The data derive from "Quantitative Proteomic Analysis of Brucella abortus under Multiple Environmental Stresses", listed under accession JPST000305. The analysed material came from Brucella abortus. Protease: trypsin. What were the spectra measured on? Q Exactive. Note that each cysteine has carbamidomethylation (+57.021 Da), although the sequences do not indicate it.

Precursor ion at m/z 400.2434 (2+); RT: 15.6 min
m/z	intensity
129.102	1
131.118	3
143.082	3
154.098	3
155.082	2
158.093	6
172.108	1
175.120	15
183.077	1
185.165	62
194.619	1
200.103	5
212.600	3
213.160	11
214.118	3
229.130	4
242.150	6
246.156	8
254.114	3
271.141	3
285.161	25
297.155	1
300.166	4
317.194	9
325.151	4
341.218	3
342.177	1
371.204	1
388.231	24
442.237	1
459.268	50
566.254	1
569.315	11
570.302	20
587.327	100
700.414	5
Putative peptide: VIQAAAAR (almost certain)
Share of listed intensity explained: 85%
Bonds covered: 7 of 7
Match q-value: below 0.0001
From protein: DNA gyrase subunit B (gyrB, Q57FP6)
Residues: 384-391
Species: Brucella abortus
Measured neutral mass: 798.472 Da
Residues whose order the peaks leave open: none
Fragment annotation:
  587.327 y6
  185.165 a2
  459.268 y5
  388.231 y4
  570.302 y6-NH3
  175.120 y1
  213.160 b2
  317.194 y3
  246.156 y2
  158.093 y1-NH3
  242.150 int(IQ)
  700.414 y7
  200.103 int(QA)
  229.130 y2-NH3
  300.166 y3-NH3
  271.141 int(QAA)
  341.218 b3
  143.082 int(AA)
  214.118 int(AAA)
  371.204 y4-NH3
  442.237 y5-NH3
  172.108 int(QA-CO)
  342.177 int(QAAA)
  194.619 y4²⁺